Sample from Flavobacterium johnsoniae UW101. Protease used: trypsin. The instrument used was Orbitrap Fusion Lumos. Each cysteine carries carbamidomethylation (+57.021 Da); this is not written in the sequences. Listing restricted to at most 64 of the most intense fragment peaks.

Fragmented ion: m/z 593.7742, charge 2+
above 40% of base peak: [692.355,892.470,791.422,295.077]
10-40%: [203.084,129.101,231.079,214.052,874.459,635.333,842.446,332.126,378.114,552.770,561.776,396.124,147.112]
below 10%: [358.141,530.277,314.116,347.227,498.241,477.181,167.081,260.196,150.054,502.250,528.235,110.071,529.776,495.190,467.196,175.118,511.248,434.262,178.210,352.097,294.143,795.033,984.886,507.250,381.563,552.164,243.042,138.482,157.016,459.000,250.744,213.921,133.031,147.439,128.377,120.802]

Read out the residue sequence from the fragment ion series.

The precursor sits at m/z 593.7742 with charge 2+, so the neutral mass is 1185.534 Da.

y fragments, read from the C-terminus, starting with one water and one proton (19.018):
y1 147.112: +128.094 = K
y2 260.196: +113.084 = L/I
y3 347.227: +87.031 = S
y4 434.262: +87.035 = S
y? 635.333: +201.071 = a gap consistent with N + S
y? 692.355: +57.022 = G
y? 791.422: +99.067 = V
y? 892.470: +101.048 = T
Step from the last y ion to MH+: 294.07 = a gap consistent with M(+15.99) + M(+15.99)

In the b series, reading runs from the N-terminus and begins at a proton (1.007):
b2 295.077: +294.070 = a gap consistent with M(+15.99) + M(+15.99)
b3 396.124: +101.047 = T
b4 495.190: +99.066 = V

Reading, N- to C-terminus: [gap 294.070]TVG[gap 201.071]SSLK (unresolved stretches are given as masses). Mass does not tell L from I, so L stands for either.

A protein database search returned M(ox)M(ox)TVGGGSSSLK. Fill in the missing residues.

- M(ox)M(ox): calculated 294.071, observed 294.070
- GGS: calculated 201.075, observed 201.071
Calculated mass 1185.537 Da; observed 1185.534 Da.

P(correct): 99%
Peak identities:
y(1)-H2O 129.101
y(1) 147.112
b(2)-CH4SO 231.079
y(2) 260.196
b(2) 295.077
b(3)-CH4SO 332.126
y(3) 347.227
b(3)-H2O 378.114
b(3) 396.124
y(4) 434.262
a(4) 467.196
b(4)-H2O 477.181
b(4) 495.190
y(11)-H2O 2+ 511.248
parent-CH4SO 2+ 561.776
y(7) 635.333
y(8) 692.355
y(9) 791.422
y(10)-H2O 874.459
y(10) 892.470